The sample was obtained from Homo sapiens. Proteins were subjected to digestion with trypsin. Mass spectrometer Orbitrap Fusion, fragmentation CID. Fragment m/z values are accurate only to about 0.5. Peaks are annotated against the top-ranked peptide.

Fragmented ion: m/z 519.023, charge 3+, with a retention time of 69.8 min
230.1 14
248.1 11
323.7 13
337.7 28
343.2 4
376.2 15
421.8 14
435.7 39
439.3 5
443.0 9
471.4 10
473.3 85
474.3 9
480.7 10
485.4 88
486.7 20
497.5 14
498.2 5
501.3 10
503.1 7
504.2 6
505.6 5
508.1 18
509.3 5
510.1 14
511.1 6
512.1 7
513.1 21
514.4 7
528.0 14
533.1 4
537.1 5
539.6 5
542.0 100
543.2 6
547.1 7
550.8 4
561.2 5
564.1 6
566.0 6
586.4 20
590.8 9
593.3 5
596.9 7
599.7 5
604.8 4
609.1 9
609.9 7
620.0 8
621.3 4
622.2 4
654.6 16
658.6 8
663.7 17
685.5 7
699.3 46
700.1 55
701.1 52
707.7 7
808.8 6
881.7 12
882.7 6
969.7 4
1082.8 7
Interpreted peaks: 376.2 y1 +K(tmt), 473.3 y2 +P, 586.4 y3 +L, 685.5 y4 +V, 343.2 y4++, 881.7 y6 +PV, 620.0 y7++ +K(tmt), 337.7 b2++ +(tmt)-SK(tmt), 435.7 b4++ +PV, 969.7 b5 +V, 485.4 b5++, 1082.8 b6 +L, 542.0 b6++, 590.8 b7++ +P, 513.1 p-H2O+++, 474.3 y2 M+1, 882.7 y6 M+1
Match: (tmt)-SK(tmt)PVVLPK(tmt)
Posterior probability: 99%
Calculated mass: 1554.0477 Da
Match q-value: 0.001
Source protein: DNA-dependent protein kinase catalytic subunit (PRKDC, P78527)
Residues: 492-499
Protein's organism: Homo sapiens
Specificity: one end was not made by the enzyme
Order not fixed by the main ion series: P3-V4